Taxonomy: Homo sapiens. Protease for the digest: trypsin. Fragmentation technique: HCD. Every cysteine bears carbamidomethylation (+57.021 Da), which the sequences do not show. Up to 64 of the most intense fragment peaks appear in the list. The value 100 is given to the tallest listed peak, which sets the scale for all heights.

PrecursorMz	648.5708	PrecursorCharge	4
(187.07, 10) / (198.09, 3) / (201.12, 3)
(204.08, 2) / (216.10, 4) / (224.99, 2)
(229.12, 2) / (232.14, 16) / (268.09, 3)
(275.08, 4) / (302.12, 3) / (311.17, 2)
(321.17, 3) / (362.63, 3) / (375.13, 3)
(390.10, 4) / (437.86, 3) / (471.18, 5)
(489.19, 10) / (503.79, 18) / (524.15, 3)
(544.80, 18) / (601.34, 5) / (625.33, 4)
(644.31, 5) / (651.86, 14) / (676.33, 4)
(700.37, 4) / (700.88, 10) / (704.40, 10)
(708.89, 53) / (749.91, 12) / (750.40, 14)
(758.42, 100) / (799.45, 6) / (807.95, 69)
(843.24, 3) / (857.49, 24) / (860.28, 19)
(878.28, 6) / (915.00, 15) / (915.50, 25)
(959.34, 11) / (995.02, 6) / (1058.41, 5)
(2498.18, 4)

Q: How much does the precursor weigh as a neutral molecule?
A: With 1.00728 as the proton mass, (m/z − 1.00728) × 4 = 2590.254 Da.

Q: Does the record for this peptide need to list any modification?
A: None.

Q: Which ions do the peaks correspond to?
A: 232.14 y_2 +GR | 544.80 y_10++ | 601.34 y_11++ +L | 651.86 y_12++ +T | 708.89 y_13++ +N | 758.42 y_14++ +V | 807.95 y_15++ +V | 857.49 y_16++ +V | 915.00 y_17++ +D | 995.02 y_18++ +C | 216.10 b_2 +QS | 489.19 b_5 +SGE | 878.28 b_8 +NCD | 700.37 y_13-NH3++ | 749.91 y_14-NH3++ | 799.45 y_15-NH3++ | 198.09 b_2-H2O | 471.18 b_5-H2O | 860.28 b_8-H2O | 959.34 b_9-H2O | 1058.41 b_10-H2O | 644.31 parent-NH3++++ | 187.07 int GE | 275.08 int NC | 375.13 int CDV | 390.10 int NCD | 750.40 y_14-NH3++ isotope | 915.50 y_17++ isotope

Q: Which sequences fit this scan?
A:
- QSSGENCDVVVNTLGKRAPAFEGR - 99%

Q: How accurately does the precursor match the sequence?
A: Taking 648.5712 as the calculated m/z, the error equals -0.7 ppm.

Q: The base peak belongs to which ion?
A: Peak at m/z 758.42, assigned y_14++: the last 14 residues (VNTLGKRAPAFEGR), charge 2+.

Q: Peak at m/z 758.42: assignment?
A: At m/z 758.42: y_14++, corresponding to the last 14 residues (VNTLGKRAPAFEGR), charge 2+.

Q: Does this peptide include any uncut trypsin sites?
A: 2 found, after K16 and R17.